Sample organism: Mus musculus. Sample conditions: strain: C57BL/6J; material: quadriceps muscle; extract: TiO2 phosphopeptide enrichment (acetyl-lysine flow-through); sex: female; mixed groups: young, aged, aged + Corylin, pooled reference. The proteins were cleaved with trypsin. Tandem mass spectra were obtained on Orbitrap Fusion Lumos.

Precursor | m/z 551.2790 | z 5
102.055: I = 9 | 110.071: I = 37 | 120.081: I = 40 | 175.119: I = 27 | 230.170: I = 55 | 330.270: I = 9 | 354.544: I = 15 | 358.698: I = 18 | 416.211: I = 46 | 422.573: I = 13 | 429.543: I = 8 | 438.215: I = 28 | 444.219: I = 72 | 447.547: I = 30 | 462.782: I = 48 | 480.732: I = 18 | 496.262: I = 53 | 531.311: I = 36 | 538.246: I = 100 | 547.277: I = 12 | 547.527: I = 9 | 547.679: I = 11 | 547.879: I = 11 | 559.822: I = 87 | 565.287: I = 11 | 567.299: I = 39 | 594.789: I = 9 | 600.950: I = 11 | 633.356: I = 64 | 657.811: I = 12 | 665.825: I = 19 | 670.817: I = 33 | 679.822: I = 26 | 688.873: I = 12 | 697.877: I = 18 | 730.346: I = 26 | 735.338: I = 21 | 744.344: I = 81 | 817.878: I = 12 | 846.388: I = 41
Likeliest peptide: [+229.1629]-ASRGDDEDIS[-18.0106]TEFGHK[+229.1629]APSHR, weak, 60%; else [+229.1629]-ASRGDDEDIST[-18.0106]EFGHK[+229.1629]APSHR, very weak, 25%
These differ only in where the modification sits.
From protein: Histidine-rich calcium-binding protein (Hrc, Q9WVE4) | Position in protein: 465-485 | Measured neutral mass: 2751.359 Da
What each peak is (top candidate):
102.055: I = 9 [E immonium] | 110.071: I = 37 [H immonium] | 120.081: I = 40 [F immonium] | 175.119: I = 27 [y1] | 230.170: I = 55 [whole tag] | 330.270: I = 9 [unknown] | 354.544: I = 15 [y7+++] | 358.698: I = 18 [b5++] | 416.211: I = 46 [b6++] | 422.573: I = 13 [y9+++] | 429.543: I = 8 [unknown] | 438.215: I = 28 [unknown] | 444.219: I = 72 [unknown] | 447.547: I = 30 [unknown] | 462.782: I = 48 [y6++] | 480.732: I = 18 [b7++] | 496.262: I = 53 [y4] | 531.311: I = 36 [y7++] | 538.246: I = 100 [b8++] | 547.277: I = 12 [unknown] | 547.527: I = 9 [unknown] | 547.679: I = 11 [parent-H2O^5] | 547.879: I = 11 [parent-NH3^5] | 559.822: I = 87 [y8++] | 565.287: I = 11 [unknown] | 567.299: I = 39 [y5] | 594.789: I = 9 [b9++] | 600.950: I = 11 [unknown] | 633.356: I = 64 [y9++] | 657.811: I = 12 [unknown] | 665.825: I = 19 [unknown] | 670.817: I = 33 [b11-H2O++] | 679.822: I = 26 [b11++] | 688.873: I = 12 [y10-H2O++] | 697.877: I = 18 [y10++] | 730.346: I = 26 [unknown] | 735.338: I = 21 [b12-H2O++] | 744.344: I = 81 [b12++] | 817.878: I = 12 [b13++] | 846.388: I = 41 [b14++]